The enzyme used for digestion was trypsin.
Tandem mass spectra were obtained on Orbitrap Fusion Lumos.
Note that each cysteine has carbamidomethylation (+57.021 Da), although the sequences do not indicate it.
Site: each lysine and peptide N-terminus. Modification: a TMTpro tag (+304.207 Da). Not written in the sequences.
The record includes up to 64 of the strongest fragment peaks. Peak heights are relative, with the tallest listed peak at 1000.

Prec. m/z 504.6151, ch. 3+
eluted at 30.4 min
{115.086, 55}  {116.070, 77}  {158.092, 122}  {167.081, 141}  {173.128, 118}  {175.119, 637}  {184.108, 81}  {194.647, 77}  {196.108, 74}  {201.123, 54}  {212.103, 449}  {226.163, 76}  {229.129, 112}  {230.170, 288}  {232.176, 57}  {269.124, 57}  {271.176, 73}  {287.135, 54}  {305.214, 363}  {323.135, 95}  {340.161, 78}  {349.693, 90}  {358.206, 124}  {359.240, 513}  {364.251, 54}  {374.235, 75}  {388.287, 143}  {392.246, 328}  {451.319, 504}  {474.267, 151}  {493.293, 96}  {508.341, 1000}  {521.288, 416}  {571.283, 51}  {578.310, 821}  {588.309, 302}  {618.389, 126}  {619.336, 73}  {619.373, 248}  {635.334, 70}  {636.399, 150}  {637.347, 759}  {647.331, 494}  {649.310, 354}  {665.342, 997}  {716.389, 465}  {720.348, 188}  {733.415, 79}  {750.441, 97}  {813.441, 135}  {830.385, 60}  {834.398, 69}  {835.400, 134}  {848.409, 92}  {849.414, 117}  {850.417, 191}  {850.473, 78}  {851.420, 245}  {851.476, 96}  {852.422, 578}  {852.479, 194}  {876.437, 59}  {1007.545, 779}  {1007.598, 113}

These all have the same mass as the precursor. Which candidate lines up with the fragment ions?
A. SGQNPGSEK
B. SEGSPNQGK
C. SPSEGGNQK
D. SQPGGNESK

SEGSPNQGK (B).

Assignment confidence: 99%
Annotation: 451.319 [y1]; 226.163 [y1^2+]; 508.341 [y2]; 636.399 [y3]; 750.441 [y4]; 392.246 [b1]; 521.288 [b2]; 578.310 [b3]; 665.342 [b4]; 876.437 [b6]; 618.389 [y3-H2O]; 619.373 [y3-NH3]; 733.415 [y4-NH3]; 647.331 [b4-H2O]; 364.251 [a1]; 493.293 [a2]; 637.347 [a4]; 340.161 [internal PNQ]; 305.214 [whole tag]